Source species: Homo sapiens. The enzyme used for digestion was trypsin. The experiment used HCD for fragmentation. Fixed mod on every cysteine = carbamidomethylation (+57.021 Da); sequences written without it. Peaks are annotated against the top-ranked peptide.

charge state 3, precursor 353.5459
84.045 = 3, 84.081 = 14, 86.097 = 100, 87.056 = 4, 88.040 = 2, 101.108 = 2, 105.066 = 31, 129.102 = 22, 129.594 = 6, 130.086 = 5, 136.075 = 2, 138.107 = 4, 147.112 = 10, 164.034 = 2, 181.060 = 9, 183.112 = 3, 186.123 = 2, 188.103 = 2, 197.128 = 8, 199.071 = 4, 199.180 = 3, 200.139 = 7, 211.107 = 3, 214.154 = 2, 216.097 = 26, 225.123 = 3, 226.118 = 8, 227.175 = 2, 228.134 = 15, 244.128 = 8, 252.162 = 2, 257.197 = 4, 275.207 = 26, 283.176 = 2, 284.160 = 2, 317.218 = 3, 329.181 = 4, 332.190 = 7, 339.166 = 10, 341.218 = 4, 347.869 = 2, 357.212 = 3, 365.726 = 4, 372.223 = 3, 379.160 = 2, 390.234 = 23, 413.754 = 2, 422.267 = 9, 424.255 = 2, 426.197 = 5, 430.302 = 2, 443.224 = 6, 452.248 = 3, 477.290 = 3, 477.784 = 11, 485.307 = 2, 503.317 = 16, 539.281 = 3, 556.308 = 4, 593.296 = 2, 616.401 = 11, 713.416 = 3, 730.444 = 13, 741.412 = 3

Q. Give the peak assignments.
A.
m/z 84.045: imm(Q-NH3)
m/z 84.081: imm(K-NH3)
m/z 86.097: imm(L/I)
m/z 87.056: imm(N)
m/z 88.040: imm(D)
m/z 101.108: imm(K)
m/z 129.102: y1-H2O
m/z 129.594: y2-NH3++
m/z 130.086: y1-NH3
m/z 138.107: y2++
m/z 147.112: y1
m/z 188.103: a2
m/z 199.071: b2-NH3
m/z 199.180: internal-LI-CO
m/z 200.139: internal-IN-CO
m/z 216.097: b2
m/z 227.175: internal-LI
m/z 228.134: internal-IN
m/z 244.128: internal-DK
m/z 252.162: y4++
m/z 257.197: y2-H2O
m/z 275.207: y2
m/z 329.181: b3
m/z 341.218: internal-INL
m/z 347.869: precursor-NH3+++
m/z 357.212: y6-NH3++
m/z 365.726: y6++
m/z 372.223: y3-H2O
m/z 390.234: y3
m/z 413.754: y7-NH3++
m/z 422.267: y7++
m/z 426.197: b4-NH3
m/z 443.224: b4
m/z 477.290: y8-H2O++
m/z 477.784: y8-NH3++
m/z 485.307: y4-H2O
m/z 503.317: y4
m/z 539.281: b5-NH3
m/z 556.308: b5
m/z 616.401: y5
m/z 713.416: y6-NH3
m/z 730.444: y6

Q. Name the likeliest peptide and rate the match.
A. SQINLIDKK
Estimated probability: 99%

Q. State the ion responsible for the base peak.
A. The signal at m/z 86.097 is annotated imm(L/I): the immonium ion of leucine or isoleucine.